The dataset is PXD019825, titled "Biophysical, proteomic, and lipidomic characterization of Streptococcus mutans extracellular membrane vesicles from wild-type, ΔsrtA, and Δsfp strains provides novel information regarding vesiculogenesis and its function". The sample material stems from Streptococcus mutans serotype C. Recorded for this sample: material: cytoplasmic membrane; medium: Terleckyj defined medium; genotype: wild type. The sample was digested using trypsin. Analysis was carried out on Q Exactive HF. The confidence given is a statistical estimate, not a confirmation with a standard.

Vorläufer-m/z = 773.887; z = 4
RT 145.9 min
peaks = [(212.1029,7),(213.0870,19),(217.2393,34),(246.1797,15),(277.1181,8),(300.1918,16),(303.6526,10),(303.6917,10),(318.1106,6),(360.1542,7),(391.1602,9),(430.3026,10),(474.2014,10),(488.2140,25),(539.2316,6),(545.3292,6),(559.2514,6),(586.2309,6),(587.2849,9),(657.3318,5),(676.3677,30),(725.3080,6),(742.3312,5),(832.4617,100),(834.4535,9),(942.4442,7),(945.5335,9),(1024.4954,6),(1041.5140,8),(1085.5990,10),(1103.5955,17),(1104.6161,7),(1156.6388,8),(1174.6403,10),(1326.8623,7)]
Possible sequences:
1. TVVWNGPMGVFENPDFQAGTIGVMDAIVK - strong
From protein: Phosphoglycerate kinase (pgk, Q8DVV2)
Organism: Streptococcus mutans
Neutral mass: 3091.519 Da
Order taken from the database: T1-V3, W4-G6, P7-G9, F11-Q17, G19-T20, G22-V23, A26-I27, V28-K29
Peak assignments: 246.1797 y2, 430.3026 y4, 545.3292 y5, 676.3677 y6, 832.4617 y8, 945.5335 y9, 1103.5955 y11, 1174.6403 y12, 300.1918 b3, 657.3318 b6, 942.4442 b9, 1041.5140 b10, 1085.5990 y11-H2O, 1156.6388 y12-H2O, 1024.4954 b10-NH3, 212.1029 internal NP, 213.0870 internal PD, 277.1181 internal FE, 318.1106 internal MDA, 360.1542 internal PDF, 391.1602 internal FEN, 488.2140 internal FENP, 559.2514 internal PDFQA